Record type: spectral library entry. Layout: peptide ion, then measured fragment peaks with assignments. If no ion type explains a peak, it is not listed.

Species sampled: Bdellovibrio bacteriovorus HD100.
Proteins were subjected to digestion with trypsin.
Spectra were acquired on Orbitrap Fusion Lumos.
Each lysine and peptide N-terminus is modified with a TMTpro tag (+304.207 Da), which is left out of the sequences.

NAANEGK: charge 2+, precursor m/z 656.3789
<pre>
	419.257   100 <b1>
	508.341   96 <y2>
	804.415   79 <b5>
	751.427   76 <y4>
	561.332   75 <b3>
	490.294   70 <b2>
	675.375   59 <b4>
	647.865   57 <p-NH3^2+>
	822.463   57 <y5>
	647.369   52 <p-H2O^2+>
	893.501   47 <y6>
	637.385   47 <y3>
	451.319   42 <y1>
	305.214   35 <cleaved tag>
	861.438   31 <b6>
	533.335   22 <a3>
	391.262   17 <a1>
	462.299   15 <a2>
	776.424   14 <a5>
	619.372   9 <y3-H2O>
</pre>
Posterior probability: 99%